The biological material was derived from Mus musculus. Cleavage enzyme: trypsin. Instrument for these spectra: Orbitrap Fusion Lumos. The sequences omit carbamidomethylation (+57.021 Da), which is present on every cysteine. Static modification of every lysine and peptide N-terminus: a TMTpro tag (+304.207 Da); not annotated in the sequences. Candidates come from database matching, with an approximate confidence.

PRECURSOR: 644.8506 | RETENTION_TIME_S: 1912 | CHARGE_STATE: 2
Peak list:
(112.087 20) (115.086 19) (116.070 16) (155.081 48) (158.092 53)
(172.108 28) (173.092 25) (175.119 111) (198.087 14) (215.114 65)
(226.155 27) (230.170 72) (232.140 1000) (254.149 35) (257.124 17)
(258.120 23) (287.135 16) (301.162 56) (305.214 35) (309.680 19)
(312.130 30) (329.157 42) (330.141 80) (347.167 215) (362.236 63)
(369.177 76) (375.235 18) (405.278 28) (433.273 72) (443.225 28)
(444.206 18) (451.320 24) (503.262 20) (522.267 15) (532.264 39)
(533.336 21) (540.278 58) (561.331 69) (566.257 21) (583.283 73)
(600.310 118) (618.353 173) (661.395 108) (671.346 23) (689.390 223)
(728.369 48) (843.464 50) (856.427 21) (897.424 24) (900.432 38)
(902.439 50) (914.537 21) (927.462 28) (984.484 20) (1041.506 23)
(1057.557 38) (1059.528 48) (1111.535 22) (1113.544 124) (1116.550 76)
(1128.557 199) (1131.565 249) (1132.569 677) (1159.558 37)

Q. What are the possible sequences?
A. GAQGAPGVN(+0.98)GR
Conf.: very strong, 99%
Other possibilities: none close

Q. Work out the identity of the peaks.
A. 112.087 -> imm(R-NH3) | 155.081 -> PG internal | 158.092 -> y1-NH3 | 175.119 -> y1 | 215.114 -> y2-NH3 | 232.140 -> y2 | 254.149 -> PGV internal | 257.124 -> AQG internal | 305.214 -> cleaved tag | 329.157 -> y3-H2O | 330.141 -> y3-NH3 | 347.167 -> y3 | 362.236 -> b1 | 369.177 -> PGVN(+0.98) internal | 405.278 -> a2 | 433.273 -> b2 | 503.262 -> y5 | 533.336 -> a3 | 561.331 -> b3 | 583.283 -> y6-NH3 | 600.310 -> y6 | 618.353 -> b4 | 661.395 -> a5 | 671.346 -> y7 | 689.390 -> b5 | 728.369 -> y8 | 843.464 -> b7 | 856.427 -> y9 | 927.462 -> y10 | 1057.557 -> b9

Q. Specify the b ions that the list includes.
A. b1, b2, b3, b4, b5, b7 and b9.